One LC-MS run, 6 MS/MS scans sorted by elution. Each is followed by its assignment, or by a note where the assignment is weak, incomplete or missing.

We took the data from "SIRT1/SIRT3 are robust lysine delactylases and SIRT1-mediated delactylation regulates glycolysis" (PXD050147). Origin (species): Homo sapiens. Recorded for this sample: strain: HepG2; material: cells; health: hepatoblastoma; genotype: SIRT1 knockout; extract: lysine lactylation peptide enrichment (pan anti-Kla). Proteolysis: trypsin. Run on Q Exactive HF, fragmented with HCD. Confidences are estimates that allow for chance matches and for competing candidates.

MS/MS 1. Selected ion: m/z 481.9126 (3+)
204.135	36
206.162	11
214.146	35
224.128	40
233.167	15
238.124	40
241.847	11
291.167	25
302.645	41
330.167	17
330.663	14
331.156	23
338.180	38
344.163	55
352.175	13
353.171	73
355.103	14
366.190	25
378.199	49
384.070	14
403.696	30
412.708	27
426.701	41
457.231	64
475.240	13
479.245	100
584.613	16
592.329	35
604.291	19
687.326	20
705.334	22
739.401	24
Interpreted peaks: 204.135 is y2 | 291.167 is y3 | 378.199 is y4 | 479.245 is y5 | 592.329 is y6 | 739.401 is y7 | 338.180 is b2 | 475.240 is b3 | 238.124 is b3++ | 604.291 is b4 | 302.645 is b4++ | 705.334 is b5 | 353.171 is b5++ | 426.701 is b6++ | 457.231 is b3-H2O | 687.326 is b5-H2O | 344.163 is b5-H2O++
Leading candidate: HK[Lactyl]HETFITSSGK - 90%
Mods: lactylation on K2
Chemical formula: C63H98N18O21
Calculated monoisotopic mass: 1442.7154 Da
Precursor mass error: +0.4 ppm
Measured neutral mass: 1442.716 Da

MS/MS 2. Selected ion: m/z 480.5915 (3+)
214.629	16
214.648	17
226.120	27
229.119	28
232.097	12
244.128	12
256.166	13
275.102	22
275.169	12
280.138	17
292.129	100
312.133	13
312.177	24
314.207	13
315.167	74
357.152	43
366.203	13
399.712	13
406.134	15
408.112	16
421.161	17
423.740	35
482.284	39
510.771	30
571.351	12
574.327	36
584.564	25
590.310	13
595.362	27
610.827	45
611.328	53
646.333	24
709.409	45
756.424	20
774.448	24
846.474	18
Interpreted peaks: 312.177 is y2 | 482.284 is y4 | 595.362 is y5 | 709.409 is y6 | 846.474 is y7 | 423.740 is y7++ | 510.771 is y9++ | 610.827 is y10++ | 312.133 is internal-SSH | 611.328 is y10++ isotope
Leading candidate: AFK[Lactyl]SSHNLAVHR as its M+1 isotope - 90%
Mods: lactylation on K3
Chemical formula: C63H99N21O18
Calculated monoisotopic mass: 1437.7477 Da
Measured neutral mass: 1438.753 Da (M+1 peak)

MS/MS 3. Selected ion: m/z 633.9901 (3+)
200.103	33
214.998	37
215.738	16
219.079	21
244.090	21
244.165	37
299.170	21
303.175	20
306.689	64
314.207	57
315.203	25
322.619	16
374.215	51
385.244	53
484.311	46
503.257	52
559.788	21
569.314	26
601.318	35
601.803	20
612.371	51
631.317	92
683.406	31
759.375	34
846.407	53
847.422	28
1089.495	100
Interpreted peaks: 303.175 is y2 | 374.215 is y3 | 503.257 is y4 | 631.317 is y5 | 759.375 is y6 | 846.407 is y7 | 1089.495 is y10 | 314.207 is b2 | 385.244 is b3 | 484.311 is b4 | 612.371 is b5 | 306.689 is b5++ | 683.406 is b6 | 200.103 is internal-QA | 244.090 is internal-GGE | 299.170 is internal-AVQ
Leading candidate: LK[Lactyl]AVQAQGGESQQEAQR - 75%; or something else - 25%
Measured neutral mass: 1898.948 Da

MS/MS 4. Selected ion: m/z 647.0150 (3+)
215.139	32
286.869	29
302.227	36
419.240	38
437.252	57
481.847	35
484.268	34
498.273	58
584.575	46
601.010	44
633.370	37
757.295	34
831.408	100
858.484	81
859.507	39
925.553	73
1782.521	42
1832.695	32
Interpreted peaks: 831.408 is y7 | 437.252 is b3 | 633.370 is b5 | 858.484 is b7 | 498.273 is b8++ | 419.240 is b3-H2O | 215.139 is internal-LT
Leading candidate: HK[Lactyl]VPVPQHLPEDLTEK - 40%; or something else - 60%
Measured neutral mass: 1938.023 Da

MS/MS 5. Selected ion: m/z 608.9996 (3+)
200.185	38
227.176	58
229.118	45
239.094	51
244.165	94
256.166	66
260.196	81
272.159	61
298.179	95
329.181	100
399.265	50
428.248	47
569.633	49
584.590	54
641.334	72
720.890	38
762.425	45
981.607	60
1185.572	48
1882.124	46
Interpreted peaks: 641.334 is y5 | 1185.572 is y11 | 272.159 is b2 | 329.181 is b3 | 428.248 is b4 | 244.165 is a2 | 256.166 is internal-GVV
Leading candidate: AK[Lactyl]GVVLSGAESLLEHSR - 40%; or something else - 60%
Measured neutral mass: 1823.977 Da

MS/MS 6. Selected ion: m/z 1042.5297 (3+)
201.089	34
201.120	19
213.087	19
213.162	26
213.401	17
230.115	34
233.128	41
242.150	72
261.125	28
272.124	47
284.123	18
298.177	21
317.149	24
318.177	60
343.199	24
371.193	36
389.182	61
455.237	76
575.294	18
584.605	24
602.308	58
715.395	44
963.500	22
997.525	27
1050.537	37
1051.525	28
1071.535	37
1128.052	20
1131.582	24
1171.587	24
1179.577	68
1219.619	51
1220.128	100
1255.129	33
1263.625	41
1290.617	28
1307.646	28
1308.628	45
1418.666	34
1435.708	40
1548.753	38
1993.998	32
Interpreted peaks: 318.177 is y3 | 455.237 is y4 | 602.308 is y5 | 715.395 is y6 | 963.500 is y8 | 1050.537 is y9 | 1179.577 is y10 | 1307.646 is y11 | 1435.708 is y12 | 1993.998 is y17 | 1219.619 is y21++ | 242.150 is b3 | 371.193 is b4 | 1131.582 is b11 | 1290.617 is y11-NH3 | 1418.666 is y12-NH3 | 343.199 is a4 | 201.089 is internal-AE | 230.115 is internal-TQ | 272.124 is internal-AAE | 298.177 is internal-PSL | 1220.128 is y21++ isotope
Leading candidate: VAAETQSPSLFGSTK[Lactyl]LQQESTFLFHGNK as its M+1 isotope - 90%
Mods: lactylation on K15
Chemical formula: C139H214N36O46
Calculated monoisotopic mass: 3123.5513 Da
Measured neutral mass: 3124.567 Da (M+1 peak)